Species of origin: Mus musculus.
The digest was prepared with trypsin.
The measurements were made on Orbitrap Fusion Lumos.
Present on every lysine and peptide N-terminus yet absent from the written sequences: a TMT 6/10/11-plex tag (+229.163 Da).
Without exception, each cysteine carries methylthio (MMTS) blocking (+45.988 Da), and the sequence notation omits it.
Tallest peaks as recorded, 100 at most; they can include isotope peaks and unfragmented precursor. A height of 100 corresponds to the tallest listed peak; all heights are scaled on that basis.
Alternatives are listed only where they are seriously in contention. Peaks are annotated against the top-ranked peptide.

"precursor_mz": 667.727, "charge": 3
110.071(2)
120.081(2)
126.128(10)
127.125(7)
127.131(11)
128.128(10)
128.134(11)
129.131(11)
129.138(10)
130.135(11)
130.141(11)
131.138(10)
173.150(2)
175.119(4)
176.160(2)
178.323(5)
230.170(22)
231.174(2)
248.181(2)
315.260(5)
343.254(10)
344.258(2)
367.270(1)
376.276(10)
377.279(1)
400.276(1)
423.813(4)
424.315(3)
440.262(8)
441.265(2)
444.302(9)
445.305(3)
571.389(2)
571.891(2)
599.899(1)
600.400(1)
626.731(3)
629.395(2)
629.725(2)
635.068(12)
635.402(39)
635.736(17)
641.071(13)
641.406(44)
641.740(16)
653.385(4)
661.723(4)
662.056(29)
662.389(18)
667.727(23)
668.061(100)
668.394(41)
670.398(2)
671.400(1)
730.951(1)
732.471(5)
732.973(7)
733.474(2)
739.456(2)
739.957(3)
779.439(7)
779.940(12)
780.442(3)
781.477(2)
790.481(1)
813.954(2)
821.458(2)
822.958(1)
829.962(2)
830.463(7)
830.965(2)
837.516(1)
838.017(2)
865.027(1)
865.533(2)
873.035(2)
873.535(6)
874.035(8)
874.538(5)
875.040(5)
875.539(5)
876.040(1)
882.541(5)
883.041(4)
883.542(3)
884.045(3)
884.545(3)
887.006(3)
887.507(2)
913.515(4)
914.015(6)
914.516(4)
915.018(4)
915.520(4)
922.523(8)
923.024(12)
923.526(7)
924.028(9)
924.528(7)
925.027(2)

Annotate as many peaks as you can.
m/z 376.28: y1
m/z 367.27: y2²⁺
m/z 423.81: y3²⁺
m/z 779.44: y8²⁺
m/z 829.96: y9²⁺
m/z 343.25: b1
m/z 444.30: b2
m/z 670.40: b4
m/z 315.26: a1
m/z 635.07: precursor-H3PO4³⁺
m/z 661.72: precursor-H2O³⁺
m/z 662.06: precursor-NH3³⁺
m/z 667.73: precursor³⁺
m/z 230.17: whole tag
m/z 126.13: reporter ion
m/z 127.13: reporter ion
m/z 127.13: reporter ion
m/z 128.13: reporter ion
m/z 128.13: reporter ion
m/z 129.13: reporter ion
m/z 129.14: reporter ion
m/z 130.14: reporter ion
m/z 130.14: reporter ion
m/z 131.14: reporter ion
m/z 231.17: whole tag isotope
m/z 344.26: b1 isotope
m/z 377.28: y1 isotope
m/z 424.32: y3²⁺ isotope
m/z 445.31: b2 isotope
m/z 662.39: precursor-NH3³⁺ isotope
m/z 671.40: b4 isotope
m/z 779.94: y8²⁺ isotope
m/z 780.44: y8²⁺ 2nd isotope

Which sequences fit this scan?
LTPEY(ph)LELKK
Posterior probability: 99%
Also possible: none